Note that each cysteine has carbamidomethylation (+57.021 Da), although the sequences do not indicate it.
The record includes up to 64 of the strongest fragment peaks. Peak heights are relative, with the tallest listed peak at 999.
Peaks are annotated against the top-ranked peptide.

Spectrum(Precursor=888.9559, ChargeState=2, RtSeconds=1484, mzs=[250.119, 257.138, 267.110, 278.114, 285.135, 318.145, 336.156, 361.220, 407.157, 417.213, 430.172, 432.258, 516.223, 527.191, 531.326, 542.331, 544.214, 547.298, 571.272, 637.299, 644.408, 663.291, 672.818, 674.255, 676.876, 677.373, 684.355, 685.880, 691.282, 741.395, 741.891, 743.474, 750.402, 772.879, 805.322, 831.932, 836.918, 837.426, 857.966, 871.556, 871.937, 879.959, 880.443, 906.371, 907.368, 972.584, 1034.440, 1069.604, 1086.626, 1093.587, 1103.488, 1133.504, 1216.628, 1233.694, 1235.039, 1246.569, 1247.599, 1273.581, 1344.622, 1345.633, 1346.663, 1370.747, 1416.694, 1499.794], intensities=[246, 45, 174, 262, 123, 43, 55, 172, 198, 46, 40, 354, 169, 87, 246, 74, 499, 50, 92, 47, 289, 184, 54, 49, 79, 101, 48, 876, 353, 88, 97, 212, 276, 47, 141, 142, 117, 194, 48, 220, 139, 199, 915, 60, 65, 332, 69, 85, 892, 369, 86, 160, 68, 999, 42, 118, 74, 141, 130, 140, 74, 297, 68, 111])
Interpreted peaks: 361.220 (y3 +SVR) | 432.258 (y4 +A) | 531.326 (y5 +V) | 644.408 (y6 +L) | 743.474 (y7 +V) | 972.584 (y9 +TQ) | 1086.626 (y10 +N) | 1233.694 (y11 +F) | 1370.747 (y12 +H) | 685.880 (y12^2) | 1499.794 (y13 +E) | 750.402 (y13^2) | 831.932 (y14^2 +Y) | 278.114 (b2 +NY) | 407.157 (b3 +E) | 544.214 (b4 +H) | 691.282 (b5 +F) | 805.322 (b6 +N) | 906.371 (b7 +T) | 1034.440 (b8 +Q) | 1133.504 (b9 +V) | 1246.569 (b10 +L) | 1345.633 (b11 +V) | 1416.694 (b12 +A) | 1069.604 (y10-NH3) | 676.876 (y12-H2O^2) | 677.373 (y12-NH3^2) | 741.395 (y13-H2O^2) | 741.891 (y13-NH3^2) | 527.191 (b4-NH3) | 674.255 (b5-NH3) | 250.119 (a2) | 516.223 (a4) | 663.291 (a5) | 879.959 (precursor-H2O^2) | 880.443 (precursor-NH3^2) | 257.138 (internal HF-CO) | 267.110 (internal EH) | 285.135 (internal HF) | 430.172 (internal YEH) | 907.368 (b7+i)
Proposed sequence: NYEHFNTQVLVASVR
Probability correct: 99%
PTMs: none | Precursor error: +1.0 ppm | Intensity explained: 82% | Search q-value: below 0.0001 | Protein match: Probable transaldolase (tal, Q1CZW4) | Species: Myxococcus xanthus | Order taken from the database: S13-R15

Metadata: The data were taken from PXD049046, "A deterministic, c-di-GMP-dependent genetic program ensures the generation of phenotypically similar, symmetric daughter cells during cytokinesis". The analysed material came from Myxococcus xanthus. Sample details: material: cells; treatment: biotin 100 µM and cephalexin 35 µg/ml; time: 4 h; medium: 1% CTT liquid medium; extract: streptavidin enrichment of biotinylated proteins, on-bead tryptic digest. Digestion of the proteins employed trypsin. Setup: Orbitrap Exploris 480, HCD.